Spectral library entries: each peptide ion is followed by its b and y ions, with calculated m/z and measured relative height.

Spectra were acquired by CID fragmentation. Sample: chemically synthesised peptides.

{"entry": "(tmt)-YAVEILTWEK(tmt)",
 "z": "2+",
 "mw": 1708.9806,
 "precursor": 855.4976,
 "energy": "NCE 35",
 "mzs": [376.276, 393.234, 464.271, 505.318, 563.339, 691.398, 692.382, 792.445, 805.466, 905.529, 918.550, 1018.613, 1019.597, 1147.656, 1205.677, 1246.724, 1317.762, 1334.719],
 "intensities": [36, 29, 43, 35, 40, 53, 100, 73, 66, 65, 55, 44, 45, 50, 3, 26, 32, 22],
 "assignment": ["y1", "b1", "b2", "y2", "b3", "y3", "b4", "y4", "b5", "y5", "b6", "y6", "b7", "y7", "b8", "y8", "y9", "b9"]}

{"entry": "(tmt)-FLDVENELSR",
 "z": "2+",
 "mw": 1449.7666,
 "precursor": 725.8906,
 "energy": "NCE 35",
 "mzs": [262.151, 375.235, 377.239, 490.323, 504.278, 605.350, 618.321, 704.418, 747.363, 833.461, 846.432, 947.504, 961.458, 1074.543, 1076.546, 1189.630, 1276.662],
 "intensities": [1, 12, 17, 12, 2, 100, 27, 17, 6, 27, 90, 7, 19, 21, 24, 8, 9],
 "assignment": ["y2", "y3", "b1", "b2", "y4", "b3", "y5", "b4", "y6", "b5", "y7", "b6", "y8", "y9", "b7", "b8", "b9"]}

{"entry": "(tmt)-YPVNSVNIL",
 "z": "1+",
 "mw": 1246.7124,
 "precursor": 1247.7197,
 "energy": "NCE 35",
 "mzs": [393.234, 490.286, 589.355, 703.398, 790.430, 855.493, 889.498, 1003.541, 1116.625],
 "intensities": [9, 2, 11, 14, 22, 20, 29, 63, 100],
 "assignment": ["b1", "b2", "b3", "b4", "b5", "y8", "b6", "b7", "b8"]}

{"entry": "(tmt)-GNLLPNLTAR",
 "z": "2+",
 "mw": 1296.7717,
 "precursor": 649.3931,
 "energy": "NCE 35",
 "mzs": [246.156, 287.192, 347.204, 401.235, 460.288, 514.319, 574.331, 627.403, 671.383, 724.456, 784.468, 838.498, 897.552, 951.582, 1011.595, 1052.630, 1123.667],
 "intensities": [2, 4, 1, 11, 2, 29, 2, 100, 42, 1, 15, 12, 9, 9, 6, 6, 7],
 "assignment": ["y2", "b1", "y3", "b2", "y4", "b3", "y5", "b4", "y6", "b5", "y7", "b6", "y8", "b7", "y9", "b8", "b9"]}

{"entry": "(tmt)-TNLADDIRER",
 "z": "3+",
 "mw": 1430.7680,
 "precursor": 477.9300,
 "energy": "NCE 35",
 "mzs": [175.119, 230.635, 287.177, 304.162, 344.690, 402.204, 445.261, 558.345, 564.814, 629.382, 744.409, 859.436],
 "intensities": [5, 1, 100, 2, 22, 1, 4, 5, 1, 12, 10, 26],
 "assignment": ["y1", "y3²⁺", "y4²⁺", "y2", "y5²⁺", "y6²⁺", "b2", "b3", "b8²⁺", "b4", "b5", "b6"]}

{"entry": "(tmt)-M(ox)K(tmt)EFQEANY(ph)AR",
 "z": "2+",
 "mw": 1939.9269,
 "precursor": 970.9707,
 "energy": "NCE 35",
 "mzs": [489.186, 603.229, 674.266, 726.881, 734.464, 782.872, 803.308, 848.396, 863.506, 883.915, 931.367, 1010.575, 1078.435, 1138.633, 1207.478, 1267.676, 1338.713, 1452.756, 1564.736, 1695.785, 1766.823],
 "intensities": [2, 4, 20, 1, 4, 5, 6, 1, 9, 4, 100, 4, 16, 6, 3, 12, 2, 2, 3, 1, 4],
 "assignment": ["y3", "y4", "y5", "b8²⁺", "b2", "y10²⁺", "y6", "b9²⁺", "b3", "b10²⁺", "y7", "b4", "y8", "b5", "y9", "b6", "b7", "b8", "y10", "b9", "b10"]}

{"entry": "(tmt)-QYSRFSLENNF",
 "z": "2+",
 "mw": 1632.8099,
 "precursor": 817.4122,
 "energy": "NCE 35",
 "mzs": [358.229, 499.766, 521.292, 523.215, 556.309, 557.270, 608.324, 620.830, 636.299, 638.801, 677.851, 723.331, 734.873, 764.425, 911.494, 998.526, 1111.610, 1113.532, 1240.652, 1276.596, 1354.695],
 "intensities": [6, 1, 4, 2, 11, 2, 3, 20, 2, 2, 20, 2, 100, 5, 2, 2, 3, 5, 5, 8, 1],
 "assignment": ["b1", "b6²⁺", "b2", "y4", "b7²⁺", "y9²⁺", "b3", "b8²⁺", "y5", "y10²⁺", "b9²⁺", "y6", "b10²⁺", "b4", "b5", "b6", "b7", "y9", "b8", "y10", "b9"]}

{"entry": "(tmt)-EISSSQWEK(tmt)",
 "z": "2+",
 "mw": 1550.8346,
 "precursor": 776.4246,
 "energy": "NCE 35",
 "mzs": [359.213, 376.276, 472.297, 505.318, 559.329, 646.361, 691.398, 733.393, 819.456, 861.452, 906.488, 993.520, 1047.531, 1080.552, 1176.573, 1193.636],
 "intensities": [96, 81, 57, 46, 33, 28, 58, 25, 22, 45, 38, 44, 28, 100, 67, 67],
 "assignment": ["b1", "y1", "b2", "y2", "b3", "b4", "y3", "b5", "y4", "b6", "y5", "y6", "b7", "y7", "b8", "y8"]}

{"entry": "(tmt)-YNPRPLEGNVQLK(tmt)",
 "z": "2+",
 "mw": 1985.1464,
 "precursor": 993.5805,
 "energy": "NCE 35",
 "mzs": [376.276, 393.234, 489.360, 507.276, 565.343, 578.819, 604.329, 613.869, 617.418, 635.841, 685.375, 716.487, 740.446, 749.404, 760.430, 797.467, 805.946, 830.530, 857.483, 887.551, 970.567, 1016.594, 1099.610, 1129.678, 1156.631, 1226.731, 1270.674, 1369.743, 1382.832, 1479.885, 1497.801, 1593.927, 1610.885],
 "intensities": [51, 16, 36, 44, 1, 1, 2, 2, 27, 12, 5, 18, 85, 43, 36, 19, 18, 7, 3, 100, 17, 11, 81, 4, 4, 74, 16, 21, 2, 18, 22, 14, 29],
 "assignment": ["y1", "b1", "y2", "b2", "y8²⁺", "b8²⁺", "b3", "y9²⁺", "y3", "b9²⁺", "b10²⁺", "y4", "y11²⁺", "b11²⁺", "b4", "y12²⁺", "b12²⁺", "y5", "b5", "y6", "b6", "y7", "b7", "y8", "b8", "y9", "b9", "b10", "y10", "y11", "b11", "y12", "b12"]}

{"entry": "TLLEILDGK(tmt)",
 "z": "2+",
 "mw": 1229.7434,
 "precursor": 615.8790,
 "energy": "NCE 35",
 "mzs": [215.139, 328.223, 331.208, 376.276, 433.297, 457.266, 508.813, 548.324, 565.355, 570.350, 661.408, 683.434, 774.492, 798.461, 855.482, 903.535, 1016.619],
 "intensities": [4, 7, 1, 77, 89, 13, 23, 100, 4, 66, 89, 47, 32, 66, 26, 11, 7],
 "assignment": ["b2", "b3", "y4²⁺", "y1", "y2", "b4", "y7²⁺", "y3", "y8²⁺", "b5", "y4", "b6", "y5", "b7", "b8", "y6", "y7"]}

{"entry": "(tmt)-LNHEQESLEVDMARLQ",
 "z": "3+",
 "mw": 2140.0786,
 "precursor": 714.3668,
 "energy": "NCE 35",
 "mzs": [260.160, 297.682, 343.254, 362.203, 416.262, 426.232, 457.297, 487.299, 490.754, 534.270, 590.812, 594.356, 618.339, 655.333, 704.867, 723.399, 733.366, 762.381, 827.901, 832.435, 842.902, 851.457, 863.419, 899.923, 941.470, 961.477, 980.500, 998.012, 1067.532, 1074.561, 1161.593, 1290.636],
 "intensities": [3, 1, 1, 4, 9, 15, 4, 13, 31, 30, 12, 9, 20, 100, 8, 8, 40, 43, 12, 32, 1, 3, 16, 3, 30, 34, 3, 31, 2, 7, 7, 3],
 "assignment": ["y2", "b3²⁺", "b1", "b4²⁺", "y3", "b5²⁺", "b2", "y4", "b6²⁺", "b7²⁺", "b8²⁺", "b3", "y5", "b9²⁺", "b10²⁺", "b4", "y6", "b11²⁺", "b12²⁺", "y7", "y14²⁺", "b5", "b13²⁺", "y15²⁺", "b14²⁺", "y8", "b6", "b15²⁺", "b7", "y9", "y10", "y11"]}

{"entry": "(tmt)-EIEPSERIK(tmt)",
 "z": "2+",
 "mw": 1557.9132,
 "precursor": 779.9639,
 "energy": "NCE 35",
 "mzs": [359.213, 376.276, 472.297, 479.798, 489.360, 535.788, 544.319, 592.330, 600.861, 601.339, 645.461, 698.392, 774.503, 785.424, 861.536, 914.467, 958.588, 1070.568, 1087.631, 1183.652, 1200.715],
 "intensities": [25, 11, 17, 32, 8, 13, 1, 4, 19, 100, 23, 2, 1, 3, 2, 16, 75, 9, 18, 9, 21],
 "assignment": ["b1", "y1", "b2", "y6²⁺", "y2", "b7²⁺", "y7²⁺", "b8²⁺", "y8²⁺", "b3", "y3", "b4", "y4", "b5", "y5", "b6", "y6", "b7", "y7", "b8", "y8"]}

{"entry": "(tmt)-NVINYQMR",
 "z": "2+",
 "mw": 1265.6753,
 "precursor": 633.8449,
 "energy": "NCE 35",
 "mzs": [299.144, 306.159, 344.213, 356.166, 412.708, 434.218, 443.282, 462.242, 556.366, 597.281, 670.409, 711.324, 824.408, 833.472, 923.477, 961.530, 1092.571],
 "intensities": [4, 10, 72, 3, 2, 11, 94, 1, 89, 41, 100, 47, 86, 42, 52, 85, 45],
 "assignment": ["y4²⁺", "y2", "b1", "y5²⁺", "y6²⁺", "y3", "b2", "y7²⁺", "b3", "y4", "b4", "y5", "y6", "b5", "y7", "b6", "b7"]}